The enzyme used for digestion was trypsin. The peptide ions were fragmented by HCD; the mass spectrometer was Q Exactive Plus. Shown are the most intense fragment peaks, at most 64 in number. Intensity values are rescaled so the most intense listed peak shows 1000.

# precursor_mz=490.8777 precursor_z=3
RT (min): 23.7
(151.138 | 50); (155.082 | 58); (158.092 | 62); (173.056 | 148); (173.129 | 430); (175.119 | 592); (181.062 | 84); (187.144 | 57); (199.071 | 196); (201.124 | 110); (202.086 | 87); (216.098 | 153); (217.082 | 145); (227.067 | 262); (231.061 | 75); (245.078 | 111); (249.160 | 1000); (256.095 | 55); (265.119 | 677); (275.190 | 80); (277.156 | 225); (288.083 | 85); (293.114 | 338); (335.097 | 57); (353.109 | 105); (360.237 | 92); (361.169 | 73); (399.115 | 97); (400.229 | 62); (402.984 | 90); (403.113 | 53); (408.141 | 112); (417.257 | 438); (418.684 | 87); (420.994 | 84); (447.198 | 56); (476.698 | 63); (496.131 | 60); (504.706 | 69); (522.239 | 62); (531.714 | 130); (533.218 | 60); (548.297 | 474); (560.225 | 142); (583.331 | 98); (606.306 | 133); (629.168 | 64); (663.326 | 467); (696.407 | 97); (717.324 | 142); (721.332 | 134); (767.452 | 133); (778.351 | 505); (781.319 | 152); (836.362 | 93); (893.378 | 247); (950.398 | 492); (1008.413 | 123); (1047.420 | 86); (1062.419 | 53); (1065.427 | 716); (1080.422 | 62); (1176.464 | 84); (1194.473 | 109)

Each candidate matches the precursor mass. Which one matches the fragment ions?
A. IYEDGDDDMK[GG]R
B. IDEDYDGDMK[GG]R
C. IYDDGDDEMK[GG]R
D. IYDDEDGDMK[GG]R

Candidate A.

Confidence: 0.99
Explained peaks: 158.092 = y1-NH3 | 173.056 = internal-DG | 175.119 = y1 | 217.082 = internal-ED-CO | 227.067 = internal-ED-H2O | 231.061 = internal-DD | 245.078 = internal-ED | 249.160 = a2 | 265.119 = internal-YE-CO | 277.156 = b2 | 288.083 = internal-DGD | 293.114 = internal-YE | 400.229 = y2-NH3 | 408.141 = internal-YED | 417.257 = y2 | 447.198 = y6++ | 533.218 = y8++ | 548.297 = y3 | 663.326 = y4 | 778.351 = y5 | 893.378 = y6 | 950.398 = y7 | 1047.420 = y8-H2O | 1065.427 = y8 | 1176.464 = y9-H2O | 1194.473 = y9